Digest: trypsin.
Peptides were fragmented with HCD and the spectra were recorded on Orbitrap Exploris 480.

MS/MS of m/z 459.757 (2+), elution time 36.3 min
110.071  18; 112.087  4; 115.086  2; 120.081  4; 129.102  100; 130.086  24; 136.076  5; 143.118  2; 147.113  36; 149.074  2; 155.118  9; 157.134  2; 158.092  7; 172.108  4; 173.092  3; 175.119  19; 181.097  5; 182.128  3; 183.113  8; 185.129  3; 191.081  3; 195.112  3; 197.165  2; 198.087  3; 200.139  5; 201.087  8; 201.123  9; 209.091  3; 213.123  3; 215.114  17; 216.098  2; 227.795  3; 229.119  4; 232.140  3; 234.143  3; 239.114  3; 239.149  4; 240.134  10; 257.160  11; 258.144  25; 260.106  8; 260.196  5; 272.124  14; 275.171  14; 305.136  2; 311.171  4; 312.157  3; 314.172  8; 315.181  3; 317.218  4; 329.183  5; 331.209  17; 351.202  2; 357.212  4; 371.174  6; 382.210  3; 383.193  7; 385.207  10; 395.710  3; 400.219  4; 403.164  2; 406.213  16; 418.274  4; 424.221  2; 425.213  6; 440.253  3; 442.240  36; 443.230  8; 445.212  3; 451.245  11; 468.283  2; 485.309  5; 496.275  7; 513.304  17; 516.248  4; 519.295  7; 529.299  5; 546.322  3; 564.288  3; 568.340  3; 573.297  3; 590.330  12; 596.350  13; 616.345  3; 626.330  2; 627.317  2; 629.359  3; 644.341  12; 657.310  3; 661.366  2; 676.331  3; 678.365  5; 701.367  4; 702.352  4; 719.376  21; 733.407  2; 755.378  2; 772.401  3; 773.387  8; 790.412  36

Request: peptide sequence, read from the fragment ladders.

Given a precursor m/z of 459.757 and a charge of 2+, the neutral mass equals 917.499 Da.

y series | from C-terminus | start H2O + H+ (19.018):
y1 147.113: +128.095 = K
y2 275.171: +128.058 = Q
y3 406.213: +131.042 = M
y4 519.295: +113.082 = L/I
y5 590.330: +71.035 = A
y6 719.376: +129.046 = E
y7 790.412: +71.036 = A
Spacing between the final y ion and MH+: 128.09 = K

The b series goes from the N-terminus, and its starting value is a proton (1.007):
b2 200.139: +199.132 = a gap that may be A + K (this step gives no order)
b3 329.183: +129.044 = E
b4 400.219: +71.036 = A
b5 513.304: +113.085 = L/I
b6 644.341: +131.037 = M
b7 772.401: +128.060 = Q
What is left from the last b ion to MH+ less water: 128.10 = K

Calculated mass 917.500 Da; matched peptide KAEALMQK. The masses do not tell L from I, so that choice is not read from the ladders.

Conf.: firm
Peak identities: 147.11: y1 +K, 275.17: y2 +Q, 406.21: y3 +M, 519.30: y4 +L, 590.33: y5 +A, 719.38: y6 +E, 790.41: y7 +A, 395.71: y7^2+, 200.14: b2 +KA, 329.18: b3 +E, 400.22: b4 +A, 513.30: b5 +L, 644.34: b6 +M, 772.40: b7 +Q, 129.10: y1-H2O, 130.09: y1-NH3, 257.16: y2-H2O, 258.14: y2-NH3, 701.37: y6-H2O, 702.35: y6-NH3, 773.39: y7-NH3, 182.13: b2-H2O, 183.11: b2-NH3, 311.17: b3-H2O, 312.16: b3-NH3, 382.21: b4-H2O, 383.19: b4-NH3, 496.28: b5-NH3, 626.33: b6-H2O, 627.32: b6-NH3, 755.38: b7-NH3, 485.31: a5, 616.35: a6, 451.25: precursor-NH3^2+, 272.12: internal-AEA, 314.17: internal-EAL, 385.21: internal-AEAL, 445.21: internal-EALM